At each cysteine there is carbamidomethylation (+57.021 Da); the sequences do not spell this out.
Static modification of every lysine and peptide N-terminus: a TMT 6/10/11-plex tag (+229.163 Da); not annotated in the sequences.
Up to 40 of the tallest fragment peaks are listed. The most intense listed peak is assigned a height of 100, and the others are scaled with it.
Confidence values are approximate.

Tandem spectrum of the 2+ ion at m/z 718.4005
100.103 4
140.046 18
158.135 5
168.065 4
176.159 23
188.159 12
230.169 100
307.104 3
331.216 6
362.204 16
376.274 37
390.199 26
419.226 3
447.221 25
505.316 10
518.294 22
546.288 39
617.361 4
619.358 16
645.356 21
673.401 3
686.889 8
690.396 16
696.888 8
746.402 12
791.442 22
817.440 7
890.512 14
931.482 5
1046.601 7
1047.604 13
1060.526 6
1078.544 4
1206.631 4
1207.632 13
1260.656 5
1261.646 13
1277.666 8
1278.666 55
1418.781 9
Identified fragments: {"376.274": "y1+", "505.316": "y2+", "619.358": "y3+", "690.396": "y4+", "791.442": "y5+", "890.512": "y6+", "1046.601": "y8+", "390.199": "b1+", "447.221": "b2+", "546.288": "b3+", "645.356": "b4+", "746.402": "b5+", "817.440": "b6+", "931.482": "b7+", "1060.526": "b8+", "362.204": "a1+", "419.226": "a2+", "518.294": "a3+", "617.361": "a4+", "230.169": "intact tag"}
Proposed peptide: CGVVTANEK
Estimated probability: 0.99
Molecular formula: C55[13C]8H108N14[15N]2O19S | Monoisotopic mass: 1434.7906 Da | Precursor mass error: -2.9 ppm | Cleavages seen: 8 of 8 | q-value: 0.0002 | Protein: Vacuolar protein sorting-associated protein 18 homolog (NEMVEDRAFT_v1g85536, A7RKZ9) | Organism: Nematostella vectensis | Order not fixed by the main ion series: none

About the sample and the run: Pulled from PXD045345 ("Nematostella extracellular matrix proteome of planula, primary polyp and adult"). The biological source of the sample is Nematostella vectensis. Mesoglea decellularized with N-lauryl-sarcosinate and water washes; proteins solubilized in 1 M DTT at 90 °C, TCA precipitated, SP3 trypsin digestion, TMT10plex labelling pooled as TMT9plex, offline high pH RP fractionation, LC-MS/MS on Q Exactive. The sample: material: decellularized mesoglea (extracellular matrix). The protein sample was treated with trypsin for digestion. The instrument was Q Exactive.